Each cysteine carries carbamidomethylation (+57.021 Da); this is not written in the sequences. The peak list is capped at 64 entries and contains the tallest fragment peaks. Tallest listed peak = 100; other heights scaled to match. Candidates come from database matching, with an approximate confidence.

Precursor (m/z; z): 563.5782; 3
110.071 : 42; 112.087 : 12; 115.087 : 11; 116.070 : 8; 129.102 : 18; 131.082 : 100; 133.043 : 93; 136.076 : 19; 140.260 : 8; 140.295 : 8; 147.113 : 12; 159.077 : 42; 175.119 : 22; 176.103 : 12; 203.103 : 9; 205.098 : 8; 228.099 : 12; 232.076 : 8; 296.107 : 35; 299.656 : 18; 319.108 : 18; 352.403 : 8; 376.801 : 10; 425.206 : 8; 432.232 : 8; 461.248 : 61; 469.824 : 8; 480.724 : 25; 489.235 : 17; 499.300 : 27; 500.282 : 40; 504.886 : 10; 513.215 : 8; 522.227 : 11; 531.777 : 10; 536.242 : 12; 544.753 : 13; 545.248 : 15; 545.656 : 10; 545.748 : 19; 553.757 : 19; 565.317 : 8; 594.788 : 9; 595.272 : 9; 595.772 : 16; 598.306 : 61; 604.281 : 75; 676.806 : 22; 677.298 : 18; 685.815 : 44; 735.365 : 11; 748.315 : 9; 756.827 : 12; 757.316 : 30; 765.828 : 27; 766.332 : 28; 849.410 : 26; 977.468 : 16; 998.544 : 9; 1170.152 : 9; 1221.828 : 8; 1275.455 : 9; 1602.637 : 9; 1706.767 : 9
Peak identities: 110.071 immonium H; 112.087 immonium R-17; 131.082 a2; 133.043 immonium C(cam); 136.076 immonium Y; 159.077 b2; 175.119 y1; 232.076 internal AC; 299.656 y5^2; 319.108 b3; 425.206 y7^2; 461.248 y4; 480.724 y8-17^2; 489.235 y8^2; 544.753 y9-18^2; 545.248 y9-17^2; 545.748 y9-17^2 isotope; 553.757 y9^2; 595.272 y10-18^2; 595.772 y10-17^2; 598.306 y5; 604.281 y10^2; 676.806 y11-18^2; 677.298 y11-17^2; 685.815 y11^2; 735.365 y6; 756.827 y12-18^2; 757.316 y12-17^2; 765.828 y12^2; 766.332 y12^2 isotope; 849.410 y7; 977.468 y8
Peptide call: SACYTEQNHHGQTR (99%)
Modifications: only the fixed ones | Theoretical neutral mass: 1687.7121 Da | Explained intensity: 71% | Backbone bonds with an ion: 10 of 13 | Organism: Dehalobacter restrictus | Peptide ends: one end was not made by the enzyme

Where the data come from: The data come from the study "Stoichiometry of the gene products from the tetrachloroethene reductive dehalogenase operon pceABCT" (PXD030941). Biological source: Dehalobacter restrictus. Digestion enzyme: trypsin. The measurements used Orbitrap Exploris 480 as the mass spectrometer and HCD for fragmentation.